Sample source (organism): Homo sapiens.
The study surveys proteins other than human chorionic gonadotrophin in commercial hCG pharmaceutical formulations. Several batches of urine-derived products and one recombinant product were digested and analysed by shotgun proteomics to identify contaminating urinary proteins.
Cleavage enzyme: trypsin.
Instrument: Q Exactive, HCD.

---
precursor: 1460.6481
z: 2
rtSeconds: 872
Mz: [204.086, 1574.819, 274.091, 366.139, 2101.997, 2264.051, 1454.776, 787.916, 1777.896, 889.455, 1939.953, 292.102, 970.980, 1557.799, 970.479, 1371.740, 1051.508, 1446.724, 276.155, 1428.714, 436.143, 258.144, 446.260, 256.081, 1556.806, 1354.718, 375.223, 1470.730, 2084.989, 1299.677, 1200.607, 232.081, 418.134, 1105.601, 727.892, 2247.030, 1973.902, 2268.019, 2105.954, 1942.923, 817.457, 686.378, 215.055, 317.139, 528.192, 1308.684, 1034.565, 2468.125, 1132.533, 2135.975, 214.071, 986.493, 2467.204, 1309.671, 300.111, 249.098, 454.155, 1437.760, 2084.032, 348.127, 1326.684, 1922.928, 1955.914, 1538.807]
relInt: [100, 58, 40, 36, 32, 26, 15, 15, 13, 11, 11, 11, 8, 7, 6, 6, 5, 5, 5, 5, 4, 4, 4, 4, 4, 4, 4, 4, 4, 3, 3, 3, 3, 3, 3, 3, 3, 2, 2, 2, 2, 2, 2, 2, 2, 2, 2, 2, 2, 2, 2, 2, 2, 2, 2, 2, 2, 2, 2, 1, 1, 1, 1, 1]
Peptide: C[+57.0215]RPINATLAVEK with an N-glycan of about 1549 Da, composition not settled
Conf.: 90%
Neutral mass: 2919.282 Da
Peak assignments: {"204.086": "HexNAc", "258.144": "y(2)-H2O", "274.091": "NeuAc-H2O", "276.155": "y(2)", "292.102": "NeuAc", "300.111": "b(2)-NH3", "317.139": "b(2)", "366.139": "HexHexNAc", "375.223": "y(3)", "446.260": "y(4)", "528.192": "Hex2HexNAc", "686.378": "Y0++", "787.916": "Y1++", "889.455": "Y2++", "970.479": "Y3++", "970.980": "Y3++ iso1", "1051.508": "Y4++", "1132.533": "Y5++", "1371.740": "Y0", "1574.819": "Y1", "1777.896": "Y2", "1939.953": "Y3", "2101.997": "Y4", "2264.051": "Y5"}